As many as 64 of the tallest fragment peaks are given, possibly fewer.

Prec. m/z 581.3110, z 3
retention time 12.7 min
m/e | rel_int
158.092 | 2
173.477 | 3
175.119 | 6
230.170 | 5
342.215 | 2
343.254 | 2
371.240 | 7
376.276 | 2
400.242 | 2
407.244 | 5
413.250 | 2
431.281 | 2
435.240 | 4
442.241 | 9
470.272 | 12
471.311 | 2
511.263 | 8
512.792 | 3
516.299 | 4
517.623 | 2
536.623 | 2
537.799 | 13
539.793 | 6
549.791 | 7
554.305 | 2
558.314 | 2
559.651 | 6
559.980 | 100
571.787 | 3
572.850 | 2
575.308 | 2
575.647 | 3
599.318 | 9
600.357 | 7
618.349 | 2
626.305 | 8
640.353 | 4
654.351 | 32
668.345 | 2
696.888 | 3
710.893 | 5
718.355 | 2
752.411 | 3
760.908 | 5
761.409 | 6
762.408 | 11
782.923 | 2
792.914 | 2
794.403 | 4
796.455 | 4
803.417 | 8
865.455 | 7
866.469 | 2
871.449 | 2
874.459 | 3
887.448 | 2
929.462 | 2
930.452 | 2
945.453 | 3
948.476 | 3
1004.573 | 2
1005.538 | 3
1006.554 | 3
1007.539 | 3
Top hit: (+229.16)-IQEGRPNPADLM(+15.99)R (99%)
Chemical formula: C70[13C]4H125N22[15N]O23S; Calculated monoisotopic mass: 1740.9144 Da; Mass error: -1.8 ppm; Share of listed intensity explained: 56%; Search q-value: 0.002; Source protein: Carbamoyl phosphate synthase arginine-specific large chain, chloroplastic (CHLRE_08g358580v5, A0A2K3DGA4); Measured neutral mass: 1740.911 Da; Order not fixed by the main ion series: G4-R5, P6-N7, P8-D10
Fragment assignments: 559.980 parent-CH4SO+++ | 654.351 b10++ | 371.240 y3-CH4SO | 865.455 y8-CH4SO | 600.357 b3 | 539.793 y10-CH4SO++ | 175.119 y1 | 407.244 b5++ | 230.170 intact tag | 710.893 b11++ | 796.455 b5-NH3 | 435.240 y3 | 640.353 b4-NH3 | 571.787 y10++ | 512.792 b7++ | 575.647 parent-H2O+++ M+1 | 1007.539 b7-NH3 | 575.308 parent-H2O+++ | 718.355 y6 | 343.254 b1 | 929.462 y8 | 471.311 b2 | 158.092 y1-NH3

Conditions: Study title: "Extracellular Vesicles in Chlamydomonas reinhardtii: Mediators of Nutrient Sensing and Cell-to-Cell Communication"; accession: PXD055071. Species: Chlamydomonas reinhardtii. Recorded for this sample: material: extracellular vesicles from culture medium. Proteolytic enzyme: trypsin. The mass spectrometer used was Orbitrap Fusion, with HCD as the fragmentation method.